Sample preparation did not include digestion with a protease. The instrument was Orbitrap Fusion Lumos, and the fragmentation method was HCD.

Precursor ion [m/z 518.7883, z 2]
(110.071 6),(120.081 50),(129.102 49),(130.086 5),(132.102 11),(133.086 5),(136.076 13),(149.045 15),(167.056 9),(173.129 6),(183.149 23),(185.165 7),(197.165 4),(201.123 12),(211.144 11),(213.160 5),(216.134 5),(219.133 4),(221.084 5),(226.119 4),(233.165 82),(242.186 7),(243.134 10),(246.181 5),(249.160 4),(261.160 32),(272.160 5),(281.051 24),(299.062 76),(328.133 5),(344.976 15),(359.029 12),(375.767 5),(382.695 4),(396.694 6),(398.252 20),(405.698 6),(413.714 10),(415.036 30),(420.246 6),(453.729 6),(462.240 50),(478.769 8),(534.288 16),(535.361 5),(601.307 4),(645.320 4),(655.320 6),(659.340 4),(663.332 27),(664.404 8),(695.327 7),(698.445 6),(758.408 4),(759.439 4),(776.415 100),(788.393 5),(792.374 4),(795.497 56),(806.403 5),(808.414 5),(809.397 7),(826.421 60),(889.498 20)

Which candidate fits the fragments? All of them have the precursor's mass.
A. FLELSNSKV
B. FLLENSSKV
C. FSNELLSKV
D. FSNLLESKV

Choose B, FLLENSSKV. Count of matched b and y ions: 5 for A, 7 for B, 2 for C and 3 for D.

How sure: firm
Assigned peaks: 120.08 -> immonium F, 233.17 -> a2, 246.18 -> y2, 261.16 -> b2, 420.25 -> y4, 534.29 -> y5, 645.32 -> y6-H2O, 663.33 -> y6, 758.41 -> y7-H2O, 776.42 -> y7, 889.50 -> y8